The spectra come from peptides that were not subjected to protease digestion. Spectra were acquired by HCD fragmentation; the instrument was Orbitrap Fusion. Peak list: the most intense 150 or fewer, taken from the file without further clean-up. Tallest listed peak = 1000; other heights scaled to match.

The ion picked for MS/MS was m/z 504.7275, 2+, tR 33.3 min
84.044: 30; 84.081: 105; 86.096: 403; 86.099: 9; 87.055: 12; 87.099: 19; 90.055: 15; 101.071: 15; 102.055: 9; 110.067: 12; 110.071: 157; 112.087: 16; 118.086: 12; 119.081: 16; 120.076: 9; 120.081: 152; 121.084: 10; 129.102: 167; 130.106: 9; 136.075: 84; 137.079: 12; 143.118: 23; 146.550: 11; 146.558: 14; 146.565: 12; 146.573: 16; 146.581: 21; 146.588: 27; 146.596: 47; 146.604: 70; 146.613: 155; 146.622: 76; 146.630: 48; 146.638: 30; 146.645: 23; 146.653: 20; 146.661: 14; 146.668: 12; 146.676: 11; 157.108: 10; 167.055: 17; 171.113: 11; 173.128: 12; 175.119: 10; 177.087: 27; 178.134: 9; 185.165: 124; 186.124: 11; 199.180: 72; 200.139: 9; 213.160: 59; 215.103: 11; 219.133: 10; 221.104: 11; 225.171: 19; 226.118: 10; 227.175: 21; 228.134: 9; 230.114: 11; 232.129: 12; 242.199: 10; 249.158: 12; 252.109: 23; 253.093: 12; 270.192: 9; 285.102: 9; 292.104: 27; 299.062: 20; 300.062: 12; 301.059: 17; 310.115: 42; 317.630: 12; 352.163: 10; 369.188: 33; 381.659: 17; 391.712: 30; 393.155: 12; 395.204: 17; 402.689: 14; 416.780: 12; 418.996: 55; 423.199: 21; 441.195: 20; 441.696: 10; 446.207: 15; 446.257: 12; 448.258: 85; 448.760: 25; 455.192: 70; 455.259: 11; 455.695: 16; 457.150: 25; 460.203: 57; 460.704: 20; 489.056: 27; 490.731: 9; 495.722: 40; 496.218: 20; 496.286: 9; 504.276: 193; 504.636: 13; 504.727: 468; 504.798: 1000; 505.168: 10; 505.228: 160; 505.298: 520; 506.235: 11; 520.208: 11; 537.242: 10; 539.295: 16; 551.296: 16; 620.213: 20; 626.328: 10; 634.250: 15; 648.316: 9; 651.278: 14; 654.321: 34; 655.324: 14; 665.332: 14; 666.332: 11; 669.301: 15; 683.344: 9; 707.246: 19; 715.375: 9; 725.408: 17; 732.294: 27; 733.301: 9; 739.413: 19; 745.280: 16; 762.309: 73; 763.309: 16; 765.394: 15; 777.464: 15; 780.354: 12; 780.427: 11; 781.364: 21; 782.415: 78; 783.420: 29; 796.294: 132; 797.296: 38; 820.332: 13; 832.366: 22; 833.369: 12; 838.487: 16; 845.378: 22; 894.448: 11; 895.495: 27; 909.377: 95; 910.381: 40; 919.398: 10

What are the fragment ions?
90.055  y(1) +A
177.087  y(2) +S
796.294  y(7)
909.377  y(8) +L
455.192  y(8)^2
213.160  b(2) +VL
669.301  b(6)
832.366  b(7) +Y
919.398  b(8) +S
460.203  b(8)^2
732.294  y(7)-CH4SO
845.378  y(8)-CH4SO
185.165  a(2)
495.722  precursor-H2O^2
496.218  precursor-NH3^2
504.727  precursor^2
310.115  int. GDH
423.199  int. LGDH
457.150  int. GDHM[+15.9949]
86.096  immonium L/I
110.071  immonium H
136.075  immonium Y
87.099  immonium L/I isotope
137.079  immonium Y isotope
455.695  y(8)^2 isotope
460.704  b(8)^2 isotope
505.228  precursor^2 isotope
733.301  y(7)-CH4SO isotope
797.296  y(7) isotope
833.369  b(7) isotope
910.381  y(8) isotope

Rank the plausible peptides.
VLGDHM[+15.9949]YSA
Posterior probability: 99%
Probable co-eluting peptide: ILKDGIHNV/2 at m/z 504.80, with y(1) 118.086, b(2) 227.175, y(2) 232.129, y(3) 369.188, y(5) 539.295, y(6) 654.321, b(7) 777.464, y(7) 782.415, y(8) 895.495